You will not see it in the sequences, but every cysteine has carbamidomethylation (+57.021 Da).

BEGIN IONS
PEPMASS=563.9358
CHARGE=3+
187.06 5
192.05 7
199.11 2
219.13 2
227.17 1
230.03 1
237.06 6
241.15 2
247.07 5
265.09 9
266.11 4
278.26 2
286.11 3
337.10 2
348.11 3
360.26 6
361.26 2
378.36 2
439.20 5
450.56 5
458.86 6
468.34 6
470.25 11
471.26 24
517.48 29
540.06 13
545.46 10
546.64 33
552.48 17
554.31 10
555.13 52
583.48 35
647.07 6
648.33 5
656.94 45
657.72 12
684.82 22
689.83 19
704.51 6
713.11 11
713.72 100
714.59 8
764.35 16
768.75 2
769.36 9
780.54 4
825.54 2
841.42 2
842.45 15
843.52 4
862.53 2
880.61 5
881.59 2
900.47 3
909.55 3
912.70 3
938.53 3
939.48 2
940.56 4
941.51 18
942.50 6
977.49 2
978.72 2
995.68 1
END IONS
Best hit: YTLFSASSEGQNHSR[+6.0201]
Estimated probability: 99%
Modified residues: a heavy SILAC label on R15
Calculated mass: 1688.7850 Da
Error: +0.3 ppm
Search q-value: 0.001
From protein: Gem-associated protein 5 (GEMIN5, Q8TEQ6)
Organism: Homo sapiens
Peaks accounted for:
| m/z | ion |
|---|---|
| 237.06 | a2 |
| 247.07 | b2-H2O |
| 265.09 | b2 |
| 540.06 | y10++ |
| 583.48 | y11++ |
| 656.94 | y12++ |
| 713.72 | y13++ |
| 764.35 | y14++ |

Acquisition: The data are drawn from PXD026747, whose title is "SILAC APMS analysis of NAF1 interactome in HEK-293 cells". Origin (species): Homo sapiens. Recorded for this sample: strain: Flp-In T-REx 293; material: cells; time: 3 h induction. Proteins were digested with trypsin. Instrument = LTQ Orbitrap Elite. The fragment scans are low resolution (about ±0.5 m/z).